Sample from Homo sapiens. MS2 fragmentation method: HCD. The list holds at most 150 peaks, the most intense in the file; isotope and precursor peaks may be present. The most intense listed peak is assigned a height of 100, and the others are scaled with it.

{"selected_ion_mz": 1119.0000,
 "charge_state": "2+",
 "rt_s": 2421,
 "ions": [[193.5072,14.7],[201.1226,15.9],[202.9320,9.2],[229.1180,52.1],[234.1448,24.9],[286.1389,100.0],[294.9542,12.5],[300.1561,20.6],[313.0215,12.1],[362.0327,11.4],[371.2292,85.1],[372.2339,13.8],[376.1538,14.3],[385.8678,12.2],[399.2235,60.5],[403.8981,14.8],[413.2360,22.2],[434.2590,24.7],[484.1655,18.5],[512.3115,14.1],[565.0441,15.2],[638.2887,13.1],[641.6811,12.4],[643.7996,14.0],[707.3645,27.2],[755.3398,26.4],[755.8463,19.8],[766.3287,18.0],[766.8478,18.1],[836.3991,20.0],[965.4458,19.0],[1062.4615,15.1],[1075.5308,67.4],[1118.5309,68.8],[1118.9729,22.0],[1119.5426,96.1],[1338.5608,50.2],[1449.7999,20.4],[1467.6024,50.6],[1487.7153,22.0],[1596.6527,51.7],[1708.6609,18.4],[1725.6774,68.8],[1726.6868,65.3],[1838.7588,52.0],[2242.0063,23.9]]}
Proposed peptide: VEGIIEEEEEDEEGSESISK
Certainty: 99%
Modifications: none
Calculated monoisotopic mass: 2235.9754 Da
Share of listed intensity explained: 60%
Protein: Protein phosphatase methylesterase 1 (PPME1, Q9Y570)
Protein positions: 251-270
Organism: Homo sapiens
Precursor neutral mass: 2235.985 Da
Residues whose order the peaks leave open: V1-E2, E9-D11, G14-E16, S17-I18, S19-K20
Ion assignments: b3 at 286.14, a4 at 371.23, y15 at 1725.68, y15 isotope at 1726.69, b4 at 399.22, b2 at 229.12, y16 at 1838.76, y14 at 1596.65, y13 at 1467.60, y12 at 1338.56, y7 at 707.36, y2 at 234.14, y4 at 434.26, EGII internal at 413.24, EGI internal at 300.16, y8 at 836.40, y9 at 965.45, y15-NH3 at 1708.66, a2 at 201.12, y10-H2O at 1062.46, b5 at 512.31, a4 isotope at 372.23